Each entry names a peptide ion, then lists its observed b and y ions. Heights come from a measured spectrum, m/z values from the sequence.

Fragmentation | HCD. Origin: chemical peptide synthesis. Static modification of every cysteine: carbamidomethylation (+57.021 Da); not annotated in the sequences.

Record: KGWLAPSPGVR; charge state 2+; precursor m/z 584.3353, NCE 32
175.119	89	y1
186.124	58	b2
306.677	11	y6^2
372.203	123	b3
428.262	46	y4
485.287	135	b4
515.294	39	y5
556.324	210	b5
612.346	999	y6
653.377	13	b6
683.383	688	y7
740.409	26	b7
796.468	387	y8
894.483	15	b9
982.547	146	y9
993.552	16	b10
1039.568	412	y10

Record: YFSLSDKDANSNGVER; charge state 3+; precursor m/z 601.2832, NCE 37
175.119	460	y1
304.162	212	y2
311.139	446	b2
398.171	147	b3
403.230	67	y3
460.251	440	y4
511.255	7	b4
545.268	398	y10^2
574.294	362	y5
598.287	10	b5
602.781	161	y11^2
646.297	548	y12^2
661.326	599	y6
700.310	12	b13^2
702.839	127	y13^2
713.314	6	b6
746.355	399	y14^2
775.369	510	y7
814.365	17	b15^2
819.890	64	y15^2
846.406	812	y8
956.436	15	b8
961.433	999	y9
1027.473	14	b9
1089.528	219	y10
1141.516	7	b10
1204.555	147	y11
1291.587	239	y12
1404.671	12	y13

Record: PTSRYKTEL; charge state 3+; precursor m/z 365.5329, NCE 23
132.102	160	y1
199.108	37	b2
221.624	7	b4^2
261.145	12	y2
362.192	7	y3
367.203	44	b6^2
417.727	79	b7^2
442.241	9	b4
448.745	164	y7^2
482.248	280	b8^2
499.269	999	y8^2
653.350	6	y5
733.399	33	b6

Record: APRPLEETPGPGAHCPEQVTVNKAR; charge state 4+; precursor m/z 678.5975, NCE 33
175.119	244	y1
332.692	147	b6^2
344.709	110	y6^2
447.738	200	b8^2
488.294	400	y4
535.335	144	b5
555.283	637	y15^3
571.320	187	y10^2
574.290	177	y16^3
587.362	229	y5
606.641	537	y17^3
642.304	627	b18^3
664.378	288	b6
688.410	582	y6
719.865	163	y12^2
787.478	253	y7
793.420	999	b7
832.420	673	y15^2
860.931	438	y16^2
894.468	904	b8
898.923	137	b17^2
909.457	938	y17^2
915.537	192	y8
959.981	188	y18^2
1048.542	309	b10
1141.632	438	y10
1301.663	228	y11

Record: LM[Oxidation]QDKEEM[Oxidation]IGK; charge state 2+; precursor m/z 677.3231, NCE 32
147.113	234	y1
204.134	999	y2
261.127	443	b2
317.218	306	y3
389.185	98	b3
425.721	15	y7^2
445.700	48	b7^2
464.254	157	y4
483.234	20	y8^2
504.212	139	b4
519.218	215	b8^2
547.263	188	y9^2
593.296	189	y5
620.781	555	y10^2
632.307	53	b5
722.339	224	y6
761.350	76	b6
850.434	260	y7
890.392	195	b7
965.461	315	y8
1037.428	162	b8
1093.519	391	y9
1150.512	102	b9
1207.533	34	b10

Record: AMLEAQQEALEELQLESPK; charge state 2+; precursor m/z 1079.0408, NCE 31
147.113	130	y1
203.085	999	b2
244.166	576	y2
316.169	576	b3
331.198	984	y3
445.212	514	b4
460.240	346	y4
516.249	317	b5
573.324	505	y5
644.307	243	b6
701.383	410	y6
772.366	148	b7
814.467	408	y7
901.408	145	b8
943.509	413	y8
972.445	119	b9
1072.552	641	y9
1085.530	35	b10
1185.636	546	y10
1214.572	20	b11
1256.673	664	y11
1343.615	23	b12
1385.716	568	y12
1513.774	387	y13
1641.833	196	y14
1697.841	17	b15
1712.870	236	y15
1841.913	45	y16

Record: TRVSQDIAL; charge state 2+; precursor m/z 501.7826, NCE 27
132.102	320	y1
203.139	400	y2
258.156	26	b2
286.661	13	b5^2
344.175	207	b6^2
357.224	48	b3
400.717	83	b7^2
444.257	20	b4
572.315	56	b5
687.342	999	b6
800.426	720	b7
871.463	463	b8